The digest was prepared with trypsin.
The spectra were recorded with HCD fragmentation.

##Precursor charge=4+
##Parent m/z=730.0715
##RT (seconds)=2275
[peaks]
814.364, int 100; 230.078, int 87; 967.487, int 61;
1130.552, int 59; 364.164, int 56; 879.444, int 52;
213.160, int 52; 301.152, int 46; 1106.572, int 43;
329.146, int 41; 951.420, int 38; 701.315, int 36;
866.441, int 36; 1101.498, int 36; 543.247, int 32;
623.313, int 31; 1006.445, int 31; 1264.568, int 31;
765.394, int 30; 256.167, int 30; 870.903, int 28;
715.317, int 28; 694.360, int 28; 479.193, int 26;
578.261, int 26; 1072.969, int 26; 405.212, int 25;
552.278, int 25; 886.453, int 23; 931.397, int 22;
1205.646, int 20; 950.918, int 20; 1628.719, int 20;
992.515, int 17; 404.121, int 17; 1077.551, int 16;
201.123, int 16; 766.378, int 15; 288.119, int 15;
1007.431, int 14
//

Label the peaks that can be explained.
- y(3) +GC[+57.0215]K, 364.164
- y(4) +D, 479.193
- y(5) +V, 578.261
- y(6) +H, 715.317
- y(8) +SE, 931.397
- y(10) +GL, 1101.498
- y(11) +Y, 1264.568
- y(12)++ +H, 701.315
- y(14)++ +PE, 814.364
- y(14)+++, 543.247
- y(15)++ +L, 870.903
- y(16)++ +C[+57.0215], 950.918
- b(2) +LV, 213.160
- y(17)-NH3++, 1006.445
- int. TGE, 288.119
- int. ENC[+57.0215], 404.121
- y(16)++ isotope, 951.420

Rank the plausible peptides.
LVTGENC[+57.0215]DQC[+57.0215]LPEHYGLSEHVDGC[+57.0215]K - 0.99
Likely interfering peptide: AAIVNISSTAASVEK, charge 2, m/z 730.90; its peaks: b(3) 256.167, y(9) 879.444, y(11) 1106.572, y(12) 1205.646